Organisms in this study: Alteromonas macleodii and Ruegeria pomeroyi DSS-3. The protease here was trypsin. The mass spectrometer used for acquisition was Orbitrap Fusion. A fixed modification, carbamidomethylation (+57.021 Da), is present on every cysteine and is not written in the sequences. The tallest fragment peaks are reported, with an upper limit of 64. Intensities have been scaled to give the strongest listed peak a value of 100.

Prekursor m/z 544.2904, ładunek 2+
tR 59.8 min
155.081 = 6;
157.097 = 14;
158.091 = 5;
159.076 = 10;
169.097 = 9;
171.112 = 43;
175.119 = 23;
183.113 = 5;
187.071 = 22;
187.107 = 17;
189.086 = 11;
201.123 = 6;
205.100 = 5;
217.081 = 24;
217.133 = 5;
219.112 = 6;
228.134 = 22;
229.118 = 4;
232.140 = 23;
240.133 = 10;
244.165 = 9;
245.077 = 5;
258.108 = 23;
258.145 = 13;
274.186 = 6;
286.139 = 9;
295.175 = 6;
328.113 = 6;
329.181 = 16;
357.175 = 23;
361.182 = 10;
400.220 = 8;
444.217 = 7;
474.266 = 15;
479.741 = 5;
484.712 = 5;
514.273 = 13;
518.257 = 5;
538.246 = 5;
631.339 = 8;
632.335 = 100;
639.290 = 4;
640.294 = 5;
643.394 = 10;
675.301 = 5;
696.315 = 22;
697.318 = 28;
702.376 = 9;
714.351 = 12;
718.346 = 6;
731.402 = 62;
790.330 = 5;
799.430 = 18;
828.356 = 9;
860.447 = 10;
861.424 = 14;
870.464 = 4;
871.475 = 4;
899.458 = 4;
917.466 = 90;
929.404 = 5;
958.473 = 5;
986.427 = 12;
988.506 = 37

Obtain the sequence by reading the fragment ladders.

The precursor has m/z 544.2904 and charge 2+, which gives a neutral mass of 1086.566 Da.

Series: y; read from: C-terminus; start: water plus a proton (19.018):
y1 175.119: +156.101 = R
y2 232.140: +57.021 = G
y3 361.182: +129.042 = E
y4 474.266: +113.084 = L/I
y6 632.335: +158.069 = possibly A + S, or G + T (order not shown)
y7 731.402: +99.067 = V
y8 860.447: +129.045 = E
y9 917.466: +57.019 = G
y10 988.506: +71.040 = A
Delta mass, final y ion to intact peptide (MH+): 99.07 = V

b ions in order from the N-terminus, measured from a proton (1.007):
b2 171.112: +170.105 = possibly A + V, or G + L/I (order not shown)
b3 228.134: +57.022 = G
b4 357.175: +129.041 = E

Reading, N- to C-terminus: VAGEV[gap 158.069]LEGR (unresolved stretches are given as masses). Read L as L or I.

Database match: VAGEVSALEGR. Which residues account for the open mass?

SA accounts for the 158.069 gap (calc. 158.069).
Peptide mass: 1086.567 Da (calculated).

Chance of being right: 99%
Fragment ions:
y6 632.335
y9 917.466
y7 731.402
b2 171.112
y10 988.506
b4 357.175
int. AGE 258.108
y1 175.119
y2 232.140
int. GE 187.071
b3 228.134
int. VS 187.107
a4 329.181
y4 474.266
int. SA 159.076
y3 361.182
y8 860.447
int. GEV 286.139
int. VS-18 169.097
int. EV-28 201.123
y1-17 158.091
y9-18 899.458
int. EV 229.118
Looks chimeric with: VGTMGTTMMR [z=2] - b2 157.097, b3 258.145, y4 538.246, y5 639.290, y6 696.315